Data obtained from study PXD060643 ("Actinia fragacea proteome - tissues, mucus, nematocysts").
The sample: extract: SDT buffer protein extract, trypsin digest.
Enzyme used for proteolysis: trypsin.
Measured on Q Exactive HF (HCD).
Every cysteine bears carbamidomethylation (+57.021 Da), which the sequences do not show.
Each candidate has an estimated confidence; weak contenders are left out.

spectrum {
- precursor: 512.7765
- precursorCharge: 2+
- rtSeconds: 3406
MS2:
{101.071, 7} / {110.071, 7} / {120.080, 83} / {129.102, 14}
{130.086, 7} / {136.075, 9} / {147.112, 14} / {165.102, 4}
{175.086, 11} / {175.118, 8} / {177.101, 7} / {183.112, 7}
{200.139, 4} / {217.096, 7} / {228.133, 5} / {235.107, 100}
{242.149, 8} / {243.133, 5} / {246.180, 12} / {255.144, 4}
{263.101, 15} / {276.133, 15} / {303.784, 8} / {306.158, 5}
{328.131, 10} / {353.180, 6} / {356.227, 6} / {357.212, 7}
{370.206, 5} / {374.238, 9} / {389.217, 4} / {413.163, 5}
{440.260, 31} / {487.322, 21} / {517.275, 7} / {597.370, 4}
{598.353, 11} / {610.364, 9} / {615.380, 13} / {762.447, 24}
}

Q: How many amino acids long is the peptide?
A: Number of residues: 8.

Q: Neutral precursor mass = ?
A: In daltons, 1023.538, from (m/z − 1.00728) × 2.

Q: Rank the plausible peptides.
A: DFFQLQVK (confidence 0.99)

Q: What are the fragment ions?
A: 101.071 -> Q immonium, 120.080 -> F immonium, 129.102 -> y1-H2O, 130.086 -> y1-NH3, 147.112 -> y1, 200.139 -> internal QV-CO, 228.133 -> internal QV, 235.107 -> a2, 242.149 -> internal QL, 246.180 -> y2, 263.101 -> b2, 276.133 -> internal FQ, 356.227 -> y3-H2O, 357.212 -> y3-NH3, 370.206 -> internal QLQ, 374.238 -> y3, 389.217 -> internal FQL, 487.322 -> y4, 517.275 -> internal FQLQ, 598.353 -> y5-NH3, 615.380 -> y5, 762.447 -> y6

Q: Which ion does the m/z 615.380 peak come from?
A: The m/z 615.380 peak is y5, meaning the last 5 residues (QLQVK), charge 1+.